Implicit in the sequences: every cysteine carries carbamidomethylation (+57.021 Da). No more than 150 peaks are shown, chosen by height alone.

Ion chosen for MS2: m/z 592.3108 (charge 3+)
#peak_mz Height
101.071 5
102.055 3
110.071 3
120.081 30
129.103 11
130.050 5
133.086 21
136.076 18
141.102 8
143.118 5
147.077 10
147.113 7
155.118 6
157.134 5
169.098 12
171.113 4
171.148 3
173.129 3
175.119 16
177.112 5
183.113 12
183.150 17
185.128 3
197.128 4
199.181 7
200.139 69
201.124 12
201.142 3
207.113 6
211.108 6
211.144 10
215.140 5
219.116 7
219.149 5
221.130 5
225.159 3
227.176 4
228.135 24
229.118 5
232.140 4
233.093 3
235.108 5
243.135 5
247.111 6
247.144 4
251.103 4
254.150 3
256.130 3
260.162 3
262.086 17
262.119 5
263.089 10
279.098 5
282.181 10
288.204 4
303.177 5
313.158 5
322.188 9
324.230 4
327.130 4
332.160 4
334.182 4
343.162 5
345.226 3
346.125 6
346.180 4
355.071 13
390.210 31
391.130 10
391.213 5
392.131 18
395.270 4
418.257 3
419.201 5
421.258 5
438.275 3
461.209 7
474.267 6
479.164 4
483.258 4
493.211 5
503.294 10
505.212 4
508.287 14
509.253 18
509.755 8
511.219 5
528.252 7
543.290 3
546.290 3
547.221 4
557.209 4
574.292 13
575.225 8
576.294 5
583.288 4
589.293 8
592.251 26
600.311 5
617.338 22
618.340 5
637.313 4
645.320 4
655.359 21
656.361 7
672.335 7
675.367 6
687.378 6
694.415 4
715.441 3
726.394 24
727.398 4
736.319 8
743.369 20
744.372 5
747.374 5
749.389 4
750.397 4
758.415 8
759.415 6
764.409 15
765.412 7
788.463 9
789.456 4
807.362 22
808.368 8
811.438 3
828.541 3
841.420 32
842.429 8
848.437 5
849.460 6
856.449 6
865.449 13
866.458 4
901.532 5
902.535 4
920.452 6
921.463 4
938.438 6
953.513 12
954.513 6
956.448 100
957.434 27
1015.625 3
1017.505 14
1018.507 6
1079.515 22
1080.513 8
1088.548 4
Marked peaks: 175.119 (y(1) +R) | 288.204 (y(2) +L) | 345.226 (y(3) +G) | 474.267 (y(4) +E) | 589.293 (y(5) +D) | 736.319 (y(6) +M[Oxidation]) | 807.362 (y(7) +A) | 920.452 (y(8) +I) | 1017.505 (y(9) +P) | 509.253 (y(9)++) | 1088.548 (y(10) +A) | 247.111 (b(2) +M[Oxidation]V) | 346.180 (b(3) +V) | 461.209 (b(4) +D) | 574.292 (b(5) +L) | 687.378 (b(6) +I) | 758.415 (b(7) +A) | 672.335 (y(6)-CH4SO) | 743.369 (y(7)-CH4SO) | 856.449 (y(8)-CH4SO) | 183.113 (b(2)-CH4SO) | 282.181 (b(3)-CH4SO) | 694.415 (b(7)-CH4SO) | 219.116 (a(2)) | 102.055 (immonium E) | 509.755 (y(9)++ 13C) | 744.372 (y(7)-CH4SO 13C) | 759.415 (b(7) 13C) | 808.368 (y(7) 13C) | 921.463 (y(8) 13C) | 1018.507 (y(9) 13C)
Hits: {"M[Oxidation]VVDLIAPIAM[Oxidation]DEGLR": 0.90}
PTMs: oxidation on M1 and oxidation on M11
Formula: C76H131N19O25S2
Calculated mass: 1773.9005 Da
Error: +5.7 ppm
Cleavages seen: 14 of 15
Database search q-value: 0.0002
Observed mass: 1773.911 Da

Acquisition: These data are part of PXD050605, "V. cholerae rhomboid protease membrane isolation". Sample species: Vibrio cholerae O1 biovar El Tor str. N16961. The sample: strain: N16961; material: membrane fraction; fraction: gel band 10. Proteolytic enzyme: trypsin. Measurements were performed with Orbitrap Fusion Lumos as the instrument.